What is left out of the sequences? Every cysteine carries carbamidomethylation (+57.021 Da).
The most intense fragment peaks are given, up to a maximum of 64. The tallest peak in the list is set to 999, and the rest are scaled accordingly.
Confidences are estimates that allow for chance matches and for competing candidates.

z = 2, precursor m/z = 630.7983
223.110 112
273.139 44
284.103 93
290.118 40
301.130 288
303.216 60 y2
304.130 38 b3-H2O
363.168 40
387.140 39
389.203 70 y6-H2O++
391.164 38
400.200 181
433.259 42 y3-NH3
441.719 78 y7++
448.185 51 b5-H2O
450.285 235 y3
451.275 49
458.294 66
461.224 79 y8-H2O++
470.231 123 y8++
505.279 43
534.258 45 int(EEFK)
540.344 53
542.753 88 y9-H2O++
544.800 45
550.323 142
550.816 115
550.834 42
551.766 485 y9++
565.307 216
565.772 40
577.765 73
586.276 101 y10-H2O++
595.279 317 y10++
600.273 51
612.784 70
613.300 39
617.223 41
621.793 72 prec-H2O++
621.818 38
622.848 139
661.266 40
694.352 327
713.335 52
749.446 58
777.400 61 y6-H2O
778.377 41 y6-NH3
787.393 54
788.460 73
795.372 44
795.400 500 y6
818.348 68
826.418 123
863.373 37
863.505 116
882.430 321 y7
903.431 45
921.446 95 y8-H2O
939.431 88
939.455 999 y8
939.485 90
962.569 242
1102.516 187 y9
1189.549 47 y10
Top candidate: ASYGSSEEFKR
Probability: 0.99
Competing matches: none in contention
Elemental formula: C54H81N15O20
Calculated mass: 1259.5782 Da
Mass error: +3.0 ppm
Explained intensity: 54%
Bonds covered: 7 of 10
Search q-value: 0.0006
Source protein: Glycosyl hydrolase family 13 catalytic domain-containing protein (XAT740_LOCUS32820, A0A815JCY4)
Residues whose order the peaks leave open: S6-E8, K10-R11

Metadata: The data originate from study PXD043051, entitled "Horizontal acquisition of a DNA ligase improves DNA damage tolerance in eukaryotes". The sample analysed here came from Adineta vaga. Sample details: material: whole animal soluble protein extract. The protease used was trypsin. The instrument used was timsTOF Pro.